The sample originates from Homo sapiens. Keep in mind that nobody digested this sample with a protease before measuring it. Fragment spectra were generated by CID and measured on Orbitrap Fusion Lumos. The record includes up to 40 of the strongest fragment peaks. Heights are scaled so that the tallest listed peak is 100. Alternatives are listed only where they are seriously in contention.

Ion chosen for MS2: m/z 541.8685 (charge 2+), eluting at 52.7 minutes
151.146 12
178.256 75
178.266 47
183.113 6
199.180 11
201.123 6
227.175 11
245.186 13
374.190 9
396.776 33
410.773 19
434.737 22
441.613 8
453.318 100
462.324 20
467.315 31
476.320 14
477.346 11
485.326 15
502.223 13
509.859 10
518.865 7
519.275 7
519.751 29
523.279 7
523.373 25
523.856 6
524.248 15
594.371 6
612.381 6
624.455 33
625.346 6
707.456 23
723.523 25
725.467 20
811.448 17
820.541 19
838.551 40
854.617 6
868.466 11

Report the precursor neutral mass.
Result 1081.722 Da; calc: (m/z − 1.00728) × 2.

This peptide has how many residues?
Peptide length = 9 residues.

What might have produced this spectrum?
EVVRKILLL
Est. probability: 99%
Alternatives: nothing close

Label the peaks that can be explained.
- b7+, 838.55
- b8-H2O++, 467.32
- b6-H2O+, 707.46
- b6+, 725.47
- b7-H2O+, 820.54
- b7-H2O++, 410.77
- b8++, 476.32
- y2+, 245.19
- y2-H2O+, 227.18
- y8++, 477.35
- y7+, 854.62
- a2+, 201.12
- b5-H2O+, 594.37
- b5+, 612.38

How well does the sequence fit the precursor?
Since the calculated m/z is 541.8684, the error works out to +0.1 ppm.